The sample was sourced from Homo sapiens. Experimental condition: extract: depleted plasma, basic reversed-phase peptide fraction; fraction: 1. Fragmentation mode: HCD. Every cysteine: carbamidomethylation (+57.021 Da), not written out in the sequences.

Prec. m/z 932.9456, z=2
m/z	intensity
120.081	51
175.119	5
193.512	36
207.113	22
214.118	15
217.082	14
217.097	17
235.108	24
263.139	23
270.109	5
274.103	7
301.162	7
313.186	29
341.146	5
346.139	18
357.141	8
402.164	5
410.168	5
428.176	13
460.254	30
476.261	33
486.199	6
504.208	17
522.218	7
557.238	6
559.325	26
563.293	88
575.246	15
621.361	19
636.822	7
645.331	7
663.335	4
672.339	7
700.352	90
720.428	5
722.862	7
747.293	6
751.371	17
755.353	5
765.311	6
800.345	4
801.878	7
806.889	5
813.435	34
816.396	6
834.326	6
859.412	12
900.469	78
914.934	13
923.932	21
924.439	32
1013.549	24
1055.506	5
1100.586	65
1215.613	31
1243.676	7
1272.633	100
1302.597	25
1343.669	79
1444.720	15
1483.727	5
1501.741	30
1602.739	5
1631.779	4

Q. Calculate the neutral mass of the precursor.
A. 1863.877 Da, which is the difference m/z − 1.00728 multiplied by 2.

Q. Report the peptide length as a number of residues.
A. Length: 18 residues.

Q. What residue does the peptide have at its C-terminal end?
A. Residue: phenylalanine (F).

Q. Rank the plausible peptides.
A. FSEGTAGDSLSLHSGRPF
Probability: 0.99

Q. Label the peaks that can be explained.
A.
  120.081 immonium F
  207.113 a2+
  217.082 int. SE
  217.097 b2-H2O+
  235.108 b2+
  263.139 y2+
  274.103 int. SEG
  301.162 int. SGR
  346.139 b3-H2O+
  476.261 y4+
  504.208 b5-H2O+
  522.218 b5+
  563.293 y5+
  575.246 b6-H2O+
  636.822 y12++
  663.335 y13-H2O++
  672.339 y13++
  700.352 y6+
  722.862 y14++
  747.293 b8-H2O+
  751.371 y15++
  765.311 b8+
  801.878 b16++
  806.889 y16-H2O++
  813.435 y7+
  834.326 b9-H2O+
  859.412 y17++
  900.469 y8+
  923.932 precursor-H2O++
  924.439 precursor-NH3++
  1013.549 y9+
  1100.586 y10+
  1215.613 y11+
  1272.633 y12+
  1302.597 b13+
  1343.669 y13+
  1444.720 y14+
  1483.727 y15-H2O+
  1501.741 y15+
  1602.739 b16+

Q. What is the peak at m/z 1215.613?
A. What appears at m/z 1215.613 is y11+, namely the last 11 residues (DSLSLHSGRPF), charge 1+.

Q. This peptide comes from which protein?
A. Ficolin-3 (FCN3, O75636), residues 214 to 231.

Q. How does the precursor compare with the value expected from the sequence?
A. Taking 932.9448 as the calculated m/z, the error equals +0.8 ppm.